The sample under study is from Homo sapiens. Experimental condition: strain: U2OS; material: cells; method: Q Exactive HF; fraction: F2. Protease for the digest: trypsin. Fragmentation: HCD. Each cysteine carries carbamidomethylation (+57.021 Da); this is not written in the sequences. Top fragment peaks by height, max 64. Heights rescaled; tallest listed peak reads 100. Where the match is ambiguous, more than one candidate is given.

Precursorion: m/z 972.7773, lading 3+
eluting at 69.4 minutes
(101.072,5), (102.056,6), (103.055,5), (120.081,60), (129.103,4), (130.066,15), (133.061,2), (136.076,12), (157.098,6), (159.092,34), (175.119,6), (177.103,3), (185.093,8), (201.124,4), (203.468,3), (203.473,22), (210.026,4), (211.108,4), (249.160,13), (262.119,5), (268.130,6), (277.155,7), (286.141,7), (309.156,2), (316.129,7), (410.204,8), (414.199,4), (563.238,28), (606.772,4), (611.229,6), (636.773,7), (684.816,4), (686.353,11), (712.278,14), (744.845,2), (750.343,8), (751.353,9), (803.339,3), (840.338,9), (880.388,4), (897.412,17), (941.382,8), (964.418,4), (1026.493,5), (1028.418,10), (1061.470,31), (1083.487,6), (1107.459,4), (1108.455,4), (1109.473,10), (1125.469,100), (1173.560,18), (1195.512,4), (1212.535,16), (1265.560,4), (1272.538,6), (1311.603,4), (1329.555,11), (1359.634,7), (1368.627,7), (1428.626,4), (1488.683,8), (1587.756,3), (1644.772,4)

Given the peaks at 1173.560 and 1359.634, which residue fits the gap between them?
The separation is 186.074, consistent with tryptophan (W) at residue mass 186.079.

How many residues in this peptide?
Residues: 24.

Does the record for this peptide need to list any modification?
Yes, this peptide carries oxidation on M22.

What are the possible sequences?
YIPPNTPENFWEVGFPSTQTCM[Oxidation]ER [near certain, 99%]

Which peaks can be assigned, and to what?
101.072 = Q immonium, 102.056 = E immonium, 120.081 = F immonium, 129.103 = int(VG-CO), 136.076 = Y immonium, 157.098 = int(VG), 159.092 = W immonium, 175.119 = y1, 185.093 = int(PS), 249.160 = a2, 262.119 = int(NF), 268.130 = int(EVG-H2O), 277.155 = b2, 286.141 = int(EVG), 309.156 = int(PPN), 316.129 = int(WE), 410.204 = int(PPNT), 414.199 = int(PSTQ), 563.238 = y9 2+, 611.229 = y4, 636.773 = y10 2+, 686.353 = b6, 712.278 = y5, 803.339 = int(PENFWE), 840.338 = y6, 941.382 = y7, 964.418 = y8-CH4SO, 1026.493 = b9, 1028.418 = y8, 1061.470 = y9-CH4SO, 1107.459 = y9-H2O, 1108.455 = y9-H2O isotope, 1125.469 = y9, 1173.560 = b10, 1265.560 = y11-CH4SO, 1272.538 = y10, 1329.555 = y11, 1359.634 = b11, 1428.626 = y12, 1488.683 = b12, 1587.756 = b13, 1644.772 = b14

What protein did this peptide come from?
DNA endonuclease RBBP8 (RBBP8, Q99708), residues 842 to 865.

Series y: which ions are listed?
y1, y4, y5, y6, y7, y8, y9, y10, y11 and y12.

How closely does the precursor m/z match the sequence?
Since the calculated m/z is 972.7704, the error works out to +7.1 ppm.